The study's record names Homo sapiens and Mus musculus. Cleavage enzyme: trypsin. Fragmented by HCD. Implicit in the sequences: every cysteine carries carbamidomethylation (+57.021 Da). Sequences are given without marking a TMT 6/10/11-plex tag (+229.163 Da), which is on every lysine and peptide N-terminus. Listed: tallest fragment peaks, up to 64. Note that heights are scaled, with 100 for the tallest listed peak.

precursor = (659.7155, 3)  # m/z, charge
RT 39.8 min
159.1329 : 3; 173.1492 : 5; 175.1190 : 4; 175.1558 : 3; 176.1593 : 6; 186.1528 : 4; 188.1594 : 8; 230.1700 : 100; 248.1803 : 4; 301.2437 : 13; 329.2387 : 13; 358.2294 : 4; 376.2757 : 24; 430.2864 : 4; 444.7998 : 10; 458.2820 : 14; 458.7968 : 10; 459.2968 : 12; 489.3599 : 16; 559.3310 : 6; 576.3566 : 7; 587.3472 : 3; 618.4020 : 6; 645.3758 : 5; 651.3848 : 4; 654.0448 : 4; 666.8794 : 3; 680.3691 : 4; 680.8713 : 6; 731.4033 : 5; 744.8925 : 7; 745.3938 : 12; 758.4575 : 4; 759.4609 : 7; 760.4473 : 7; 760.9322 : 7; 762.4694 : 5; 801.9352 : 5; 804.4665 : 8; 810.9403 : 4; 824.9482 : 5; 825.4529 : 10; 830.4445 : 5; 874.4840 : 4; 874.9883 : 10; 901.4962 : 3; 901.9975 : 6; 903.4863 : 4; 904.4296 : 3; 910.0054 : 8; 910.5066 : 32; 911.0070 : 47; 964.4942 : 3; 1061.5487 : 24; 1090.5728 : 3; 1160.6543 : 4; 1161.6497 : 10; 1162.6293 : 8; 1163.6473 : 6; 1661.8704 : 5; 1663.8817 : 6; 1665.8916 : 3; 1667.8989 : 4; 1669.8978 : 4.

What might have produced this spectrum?
#1 VETKPCGEELK 0.99

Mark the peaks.
| m/z | ion |
|---|---|
| 230.1700 | cleaved tag |
| 301.2437 | a1 |
| 329.2387 | b1 |
| 376.2757 | y1 |
| 430.2864 | a2 |
| 458.2820 | b2 |
| 458.7968 | b4^2 |
| 489.3599 | y2 |
| 559.3310 | b3 |
| 618.4020 | y3 |
| 654.0448 | p-NH3^3 |
| 680.3691 | b8^2 |
| 680.8713 | b8^2 M+1 |
| 744.8925 | b9^2 |
| 745.3938 | b9^2 M+1 |
| 804.4665 | y5 |
| 824.9482 | y10^2 |
| 825.4529 | y10^2 M+1 |
| 964.4942 | y6 |
| 1061.5487 | y7 |

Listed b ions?
b1, b2, b3, b4, b8 and b9.

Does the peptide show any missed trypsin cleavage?
Missed sites: 0.

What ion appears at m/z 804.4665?
The annotation at m/z 804.4665 is y5, which stands for the last 5 residues (GEELK), charge 1+.